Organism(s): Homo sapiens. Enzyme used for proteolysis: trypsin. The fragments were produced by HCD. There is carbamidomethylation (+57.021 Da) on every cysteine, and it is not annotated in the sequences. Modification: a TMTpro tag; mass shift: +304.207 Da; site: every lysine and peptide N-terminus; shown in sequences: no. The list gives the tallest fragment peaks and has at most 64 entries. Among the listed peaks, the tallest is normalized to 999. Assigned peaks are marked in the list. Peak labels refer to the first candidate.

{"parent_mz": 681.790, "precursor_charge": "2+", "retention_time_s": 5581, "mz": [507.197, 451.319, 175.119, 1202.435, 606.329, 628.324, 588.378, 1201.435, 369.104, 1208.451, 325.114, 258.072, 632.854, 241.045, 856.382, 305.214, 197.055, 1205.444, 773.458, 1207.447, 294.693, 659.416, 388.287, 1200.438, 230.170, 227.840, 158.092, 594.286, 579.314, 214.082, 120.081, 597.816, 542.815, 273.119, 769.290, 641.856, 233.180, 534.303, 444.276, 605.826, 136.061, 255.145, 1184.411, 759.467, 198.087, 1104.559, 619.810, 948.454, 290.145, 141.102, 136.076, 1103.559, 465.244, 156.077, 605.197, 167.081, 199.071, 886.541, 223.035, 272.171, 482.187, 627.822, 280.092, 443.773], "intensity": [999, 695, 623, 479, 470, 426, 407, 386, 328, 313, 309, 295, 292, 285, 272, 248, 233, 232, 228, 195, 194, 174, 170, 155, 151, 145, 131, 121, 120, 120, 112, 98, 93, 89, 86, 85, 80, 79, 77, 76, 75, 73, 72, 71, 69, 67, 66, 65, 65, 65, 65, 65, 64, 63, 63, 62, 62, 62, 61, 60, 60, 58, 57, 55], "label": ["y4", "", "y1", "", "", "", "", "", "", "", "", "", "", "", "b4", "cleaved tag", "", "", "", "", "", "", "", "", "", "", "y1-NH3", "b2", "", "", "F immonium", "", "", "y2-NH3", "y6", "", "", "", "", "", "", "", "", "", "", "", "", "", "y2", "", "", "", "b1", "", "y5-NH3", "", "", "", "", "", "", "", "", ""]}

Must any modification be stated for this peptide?
No, nothing to report.

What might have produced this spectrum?
CEFDGCDR
Certainty: 0.99
Alternatives: none close